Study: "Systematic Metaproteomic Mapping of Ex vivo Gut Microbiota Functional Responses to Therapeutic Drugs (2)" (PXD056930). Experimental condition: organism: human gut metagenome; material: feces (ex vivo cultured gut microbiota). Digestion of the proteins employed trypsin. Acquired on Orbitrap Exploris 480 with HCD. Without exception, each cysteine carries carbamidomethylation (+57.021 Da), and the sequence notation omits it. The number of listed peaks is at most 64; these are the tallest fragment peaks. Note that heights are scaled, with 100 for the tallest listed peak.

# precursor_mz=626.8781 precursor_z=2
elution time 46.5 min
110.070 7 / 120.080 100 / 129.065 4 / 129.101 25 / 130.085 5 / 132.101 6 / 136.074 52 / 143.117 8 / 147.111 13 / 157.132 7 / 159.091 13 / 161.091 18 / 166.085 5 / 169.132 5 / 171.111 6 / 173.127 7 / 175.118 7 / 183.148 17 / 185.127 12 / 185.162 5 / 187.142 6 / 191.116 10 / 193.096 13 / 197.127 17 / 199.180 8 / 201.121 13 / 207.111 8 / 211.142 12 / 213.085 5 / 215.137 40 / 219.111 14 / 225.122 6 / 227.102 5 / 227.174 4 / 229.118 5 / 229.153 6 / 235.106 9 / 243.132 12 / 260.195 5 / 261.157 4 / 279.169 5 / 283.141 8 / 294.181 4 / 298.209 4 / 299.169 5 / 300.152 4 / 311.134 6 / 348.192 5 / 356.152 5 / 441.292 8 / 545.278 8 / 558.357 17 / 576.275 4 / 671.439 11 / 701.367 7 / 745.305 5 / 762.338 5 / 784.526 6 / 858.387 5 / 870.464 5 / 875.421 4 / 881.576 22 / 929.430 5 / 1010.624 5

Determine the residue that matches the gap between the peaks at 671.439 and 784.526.
Gap of 113.087 observed, consistent with residue mass 113.084 for leucine or isoleucine (L/I).

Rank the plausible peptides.
EIEPLLGAGLIK (confidence 99%)

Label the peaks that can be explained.
- 129.101: y1-H2O
- 130.085: y1-NH3
- 147.111: y1
- 215.137: a2
- 225.122: b2-H2O
- 243.132: b2
- 260.195: y2
- 299.169: internal LGAG
- 441.292: y9(2+)
- 558.357: y6
- 671.439: y7
- 784.526: y8
- 881.576: y9
- 1010.624: y10

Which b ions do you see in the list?
b2.

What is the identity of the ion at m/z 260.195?
That's y2 at m/z 260.195, in other words the last 2 residues (IK), charge 1+.

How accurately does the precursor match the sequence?
Expected m/z 626.8792; deviation -1.7 ppm.

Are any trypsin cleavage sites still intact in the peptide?
No site was missed.